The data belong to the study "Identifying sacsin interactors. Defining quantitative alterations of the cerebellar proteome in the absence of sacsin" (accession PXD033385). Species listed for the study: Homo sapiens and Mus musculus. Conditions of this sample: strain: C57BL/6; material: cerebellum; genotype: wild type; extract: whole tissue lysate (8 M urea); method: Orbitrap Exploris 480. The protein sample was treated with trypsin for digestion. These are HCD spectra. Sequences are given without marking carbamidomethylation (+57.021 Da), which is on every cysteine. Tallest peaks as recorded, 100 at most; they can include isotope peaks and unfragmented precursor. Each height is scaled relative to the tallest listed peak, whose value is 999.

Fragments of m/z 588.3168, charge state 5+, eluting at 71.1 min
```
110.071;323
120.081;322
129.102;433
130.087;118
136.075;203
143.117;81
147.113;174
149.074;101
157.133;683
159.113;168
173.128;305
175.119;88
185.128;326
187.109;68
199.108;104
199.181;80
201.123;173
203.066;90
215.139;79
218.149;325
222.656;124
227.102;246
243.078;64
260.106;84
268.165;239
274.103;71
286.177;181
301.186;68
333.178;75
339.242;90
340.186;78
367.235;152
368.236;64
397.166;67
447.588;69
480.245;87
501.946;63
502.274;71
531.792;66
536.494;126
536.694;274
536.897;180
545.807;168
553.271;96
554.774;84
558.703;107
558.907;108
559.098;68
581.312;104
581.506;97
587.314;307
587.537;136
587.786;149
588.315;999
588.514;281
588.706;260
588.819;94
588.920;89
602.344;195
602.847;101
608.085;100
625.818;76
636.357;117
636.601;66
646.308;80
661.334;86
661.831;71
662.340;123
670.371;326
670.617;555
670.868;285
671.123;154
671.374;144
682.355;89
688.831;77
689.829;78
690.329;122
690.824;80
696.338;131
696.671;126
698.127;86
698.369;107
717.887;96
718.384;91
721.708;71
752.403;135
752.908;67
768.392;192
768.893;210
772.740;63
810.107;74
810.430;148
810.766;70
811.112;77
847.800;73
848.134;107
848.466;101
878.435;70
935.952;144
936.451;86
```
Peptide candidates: {"MQHLIAREAEAAIYHLQLFEELRR": "90%"}
Modified residues: none; Molecular formula: C131H209N39O36S; Precursor mass error: +1.1 ppm; Intensity explained: 31%
Peak identities:
- H immonium, 110.071
- F immonium, 120.081
- Y immonium, 136.075
- y(1)+, 175.119
- y(3)++, 222.656
- b(2)-NH3+, 243.078
- b(2)+, 260.106
- b(3)+, 397.166
- y(10)+++, 447.588
- y(11)+++, 501.946
- y(22)^5, 536.494
- y(22)^5 isotope, 536.694
- y(22)^5 2nd isotope, 536.897
- y(8)++, 545.807
- precursor^5, 588.315
- precursor^5 isotope, 588.514
- y(9)++, 602.344
- y(9)++ isotope, 602.847
- b(11)++, 625.818
- b(12)++, 661.334
- b(12)++ isotope, 661.831
- b(13)++, 717.887
- b(13)++ isotope, 718.384
- y(11)++, 752.403
- y(11)++ isotope, 752.908
- y(20)+++, 810.107
- y(21)+++, 847.800
- y(21)+++ isotope, 848.134
- y(21)+++ 2nd isotope, 848.466